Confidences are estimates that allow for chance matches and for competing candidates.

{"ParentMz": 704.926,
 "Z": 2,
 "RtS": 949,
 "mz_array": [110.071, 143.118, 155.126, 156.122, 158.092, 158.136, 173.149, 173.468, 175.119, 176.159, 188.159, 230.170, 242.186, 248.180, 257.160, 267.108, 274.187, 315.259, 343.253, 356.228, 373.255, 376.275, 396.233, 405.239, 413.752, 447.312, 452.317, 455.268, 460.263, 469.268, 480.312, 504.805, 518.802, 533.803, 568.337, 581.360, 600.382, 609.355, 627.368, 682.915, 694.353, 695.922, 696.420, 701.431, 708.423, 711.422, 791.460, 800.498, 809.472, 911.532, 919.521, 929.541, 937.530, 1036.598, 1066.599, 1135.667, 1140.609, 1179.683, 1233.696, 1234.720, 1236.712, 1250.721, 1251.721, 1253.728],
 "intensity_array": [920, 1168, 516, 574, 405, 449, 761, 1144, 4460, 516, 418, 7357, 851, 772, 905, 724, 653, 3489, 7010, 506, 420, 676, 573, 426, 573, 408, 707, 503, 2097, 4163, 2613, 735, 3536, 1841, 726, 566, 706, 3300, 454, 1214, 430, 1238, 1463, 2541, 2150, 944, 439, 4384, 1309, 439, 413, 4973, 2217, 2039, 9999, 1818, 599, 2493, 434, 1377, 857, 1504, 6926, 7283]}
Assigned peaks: y1 +R at 175.119 | y2 +V at 274.187 | y3 +V at 373.255 | y5 +QV at 600.382 | y6 +T at 701.431 | y7 +V at 800.498 | y8 +E at 929.541 | y9 +H at 1066.599 | y9^2 at 533.803 | b1 +(tmt)-L at 343.253 | b2 +H at 480.312 | b3 +E at 609.355 | b4 +V at 708.423 | b5 +T at 809.472 | b5^2 at 405.239 | b6 +Q at 937.530 | b6^2 at 469.268 | b7 +V at 1036.598 | b7^2 at 518.802 | b8 +V at 1135.667 | b8^2 at 568.337 | y1-NH3 at 158.092 | y2-NH3 at 257.160 | y3-NH3 at 356.228 | y8-H2O at 911.532 | b5-H2O at 791.460 | b5-H2O^2 at 396.233 | b6-H2O at 919.521 | b6-H2O^2 at 460.263 | a1 at 315.259 | a2 at 452.317 | a3 at 581.360 | precursor-H2O^2 at 695.922 | internal-HE at 267.108 | immonium H at 110.071 | whole tag at 230.170 | precursor-H2O^2 iso1 at 696.420
Interpretation: (tmt)-LHEVTQVVVR 99%
Molecular formula: C60[13C]4H110N17[15N]O17; Calculated mass: 1407.8401 Da; Explained intensity: 71%; Bonds covered: 9 of 9; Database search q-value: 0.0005; Source protein: Ribonucleoside-diphosphate reductase (CTHT_0007080, G0RYL1); Protein positions: 467-476; Species: Chaetomium thermophilum; Measured neutral mass: 1407.837 Da; Stretches of unproven order: none

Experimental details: The sample material stems from Thermochaetoides thermophila. Sample details: strain: CGMCC 3.17990; material: mycelium; medium: CCM medium; time: 3 days growth; temperature: 30, 50 and 55 °C mixed in one TMT set; fraction: 16. Enzymatic digestion was performed using trypsin. Setup: Q Exactive Plus, HCD.